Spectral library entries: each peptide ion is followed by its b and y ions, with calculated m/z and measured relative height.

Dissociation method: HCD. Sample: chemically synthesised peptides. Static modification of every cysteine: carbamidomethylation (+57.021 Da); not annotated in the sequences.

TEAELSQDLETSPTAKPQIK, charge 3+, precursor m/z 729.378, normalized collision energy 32
• 147.113; 70 [y1]
• 231.098; 999 [b2]
• 260.197; 68 [y2]
• 302.135; 342 [b3]
• 388.255; 11 [y3]
• 393.248; 7 [y7²⁺]
• 431.177; 215 [b4]
• 441.774; 154 [y8²⁺]
• 485.308; 671 [y4]
• 535.814; 46 [y10²⁺]
• 544.261; 50 [b5]
• 600.335; 45 [y11²⁺]
• 613.403; 110 [y5]
• 631.293; 20 [b6]
• 656.877; 95 [y12²⁺]
• 684.440; 73 [y6]
• 714.391; 96 [y13²⁺]
• 778.420; 101 [y14²⁺]
• 785.488; 50 [y7]
• 821.936; 411 [y15²⁺]
• 874.379; 47 [b8]
• 878.478; 227 [y16²⁺]
• 882.541; 520 [y8]
• 942.999; 94 [y17²⁺]
• 963.968; 8 [b18²⁺]
• 969.573; 223 [y9]
• 978.518; 271 [y18²⁺]
• 987.463; 29 [b9]
• 1043.039; 8 [y19²⁺]
• 1070.620; 264 [y10]
• 1116.505; 9 [b10]
• 1199.663; 171 [y11]
• 1312.747; 57 [y12]
• 1427.774; 72 [y13]
• 1555.833; 9 [y14]
• 1642.865; 8 [y15]

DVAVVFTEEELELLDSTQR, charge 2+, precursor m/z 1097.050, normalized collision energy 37
• 175.119; 405 [y1]
• 215.103; 570 [b2]
• 286.140; 999 [b3]
• 385.208; 436 [b4]
• 491.257; 552 [y4]
• 606.284; 195 [y5]
• 719.368; 84 [y6]
• 832.452; 185 [y7]
• 961.495; 97 [y8]
• 1203.622; 72 [y10]
• 1332.664; 81 [y11]
• 1474.731; 205 [b13]
• 1562.754; 88 [y13]
• 1709.823; 79 [y14]

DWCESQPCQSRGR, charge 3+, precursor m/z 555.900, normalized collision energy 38
• 175.119; 54 [y1]
• 232.140; 55 [y2]
• 302.114; 141 [b2]
• 302.170; 6 [y5²⁺]
• 382.185; 18 [y6²⁺]
• 388.242; 8 [y3]
• 430.711; 369 [y7²⁺]
• 462.144; 25 [b3]
• 475.274; 14 [y4]
• 494.741; 57 [y8²⁺]
• 538.257; 435 [y9²⁺]
• 602.778; 398 [y10²⁺]
• 682.793; 999 [y11²⁺]
• 763.363; 13 [y6]
• 775.833; 6 [y12²⁺]
• 860.416; 91 [y7]
• 1075.506; 6 [y9]

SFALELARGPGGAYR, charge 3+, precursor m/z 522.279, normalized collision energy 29
• 175.119; 21 [y1]
• 235.108; 179 [b2]
• 306.145; 106 [b3]
• 417.222; 14 [y8²⁺]
• 452.741; 73 [y9²⁺]
• 509.283; 175 [y10²⁺]
• 523.262; 4 [y5]
• 548.271; 3 [b5]
• 573.804; 386 [y11²⁺]
• 620.315; 16 [y6]
• 630.346; 408 [y12²⁺]
• 665.865; 999 [y13²⁺]
• 677.337; 39 [y7]
• 739.399; 24 [y14²⁺]

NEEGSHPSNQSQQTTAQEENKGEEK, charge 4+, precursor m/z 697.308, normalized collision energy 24
• 244.093; 301 [b2]
• 373.135; 91 [b3]
• 584.237; 52 [b11²⁺]
• 631.797; 84 [y11²⁺]
• 682.320; 259 [y12²⁺]
• 711.661; 109 [y19³⁺]
• 746.350; 305 [y13²⁺]
• 805.365; 390 [y22³⁺]
• 810.379; 161 [y14²⁺]
• 848.380; 999 [y23³⁺]
• 853.895; 129 [y15²⁺]
• 891.394; 90 [y24³⁺]
• 1066.988; 75 [y19²⁺]

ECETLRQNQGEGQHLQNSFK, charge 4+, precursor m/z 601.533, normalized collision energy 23
• 147.113; 24 [y1]
• 290.081; 97 [b2]
• 395.182; 15 [b6²⁺]
• 419.123; 15 [b3]
• 458.225; 55 [y12³⁺]
• 496.239; 28 [y13³⁺]
• 516.232; 20 [b8²⁺]
• 529.773; 147 [y9²⁺]
• 590.959; 999 [y15³⁺]
• 594.294; 86 [y10²⁺]
• 622.805; 982 [y11²⁺]
• 623.315; 746 [y5]
• 628.654; 580 [y16³⁺]
• 662.336; 835 [y17³⁺]
• 686.834; 191 [y12²⁺]
• 705.351; 954 [y18³⁺]
• 743.855; 182 [y13²⁺]
• 758.694; 70 [y19³⁺]
• 807.885; 54 [y14²⁺]
• 873.458; 41 [y7]

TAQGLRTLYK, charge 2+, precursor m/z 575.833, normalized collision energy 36
• 147.113; 570 [y1]
• 173.092; 375 [b2]
• 301.151; 35 [b3]
• 310.176; 406 [y2]
• 314.182; 9 [b6²⁺]
• 358.172; 37 [b4]
• 364.706; 32 [b7²⁺]
• 421.248; 7 [b8²⁺]
• 423.260; 32 [y3]
• 425.761; 27 [y7²⁺]
• 489.790; 312 [y8²⁺]
• 524.308; 63 [y4]
• 525.309; 291 [y9²⁺]
• 627.357; 98 [b6]
• 680.409; 127 [y5]
• 728.405; 202 [b7]
• 793.493; 113 [y6]
• 841.489; 488 [b8]
• 850.515; 999 [y7]
• 978.573; 746 [y8]
• 1004.552; 351 [b9]
• 1049.610; 85 [y9]

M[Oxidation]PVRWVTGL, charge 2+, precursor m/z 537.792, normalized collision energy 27
• 132.102; 215 [y1]
• 189.123; 607 [y2]
• 245.095; 112 [b2]
• 290.171; 691 [y3]
• 343.676; 91 [b5²⁺]
• 344.164; 106 [b3]
• 389.239; 22 [y4]
• 393.210; 188 [b6²⁺]
• 443.734; 525 [b7²⁺]
• 464.274; 96 [y8²⁺]
• 472.245; 300 [b8²⁺]
• 500.265; 86 [b4]
• 575.319; 28 [y5]
• 686.344; 153 [b5]
• 731.420; 248 [y6]
• 785.413; 999 [b6]
• 830.488; 223 [y7]
• 886.460; 522 [b7]
• 927.541; 358 [y8]
• 943.482; 268 [b8]

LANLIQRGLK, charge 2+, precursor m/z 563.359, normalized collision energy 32
• 147.113; 999 [y1]
• 185.128; 216 [b2]
• 260.197; 219 [y2]
• 299.171; 319 [b3]
• 317.218; 129 [y3]
• 412.255; 89 [b4]
• 471.298; 398 [y8²⁺]
• 473.319; 124 [y4]
• 506.817; 327 [y9²⁺]
• 601.378; 258 [y5]
• 714.462; 312 [y6]
• 827.546; 178 [y7]
• 941.589; 307 [y8]
• 979.605; 117 [b9]